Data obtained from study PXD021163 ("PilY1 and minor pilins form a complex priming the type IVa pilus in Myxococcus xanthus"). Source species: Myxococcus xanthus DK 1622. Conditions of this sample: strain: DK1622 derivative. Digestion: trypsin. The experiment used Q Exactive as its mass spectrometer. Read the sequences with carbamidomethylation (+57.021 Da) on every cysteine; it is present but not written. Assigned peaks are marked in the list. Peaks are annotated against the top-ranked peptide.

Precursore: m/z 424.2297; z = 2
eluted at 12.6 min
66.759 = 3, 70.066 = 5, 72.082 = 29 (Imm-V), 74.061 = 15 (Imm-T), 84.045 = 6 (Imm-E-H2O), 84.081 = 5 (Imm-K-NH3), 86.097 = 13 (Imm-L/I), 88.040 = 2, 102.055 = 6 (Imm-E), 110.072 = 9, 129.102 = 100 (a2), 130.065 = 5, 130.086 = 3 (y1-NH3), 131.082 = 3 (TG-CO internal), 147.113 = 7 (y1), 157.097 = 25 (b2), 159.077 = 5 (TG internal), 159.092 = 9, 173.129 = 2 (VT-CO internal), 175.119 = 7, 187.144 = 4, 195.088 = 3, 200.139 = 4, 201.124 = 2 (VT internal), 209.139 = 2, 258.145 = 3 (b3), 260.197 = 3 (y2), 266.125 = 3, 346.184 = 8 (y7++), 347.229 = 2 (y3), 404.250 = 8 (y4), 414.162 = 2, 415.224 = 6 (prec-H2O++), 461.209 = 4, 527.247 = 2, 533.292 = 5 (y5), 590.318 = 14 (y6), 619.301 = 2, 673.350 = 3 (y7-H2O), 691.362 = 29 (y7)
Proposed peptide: GVTGEGSLK (99%)
Mods: none | Theoretical neutral mass: 846.4447 Da | Mass error: +0.2 ppm | Intensity explained: 83% | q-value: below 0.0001 | Protein: Uncharacterized protein (MXAN_4211, Q1D4N7) | Species: Myxococcus xanthus | Observed mass: 846.445 Da | Order taken from the database: G1-V2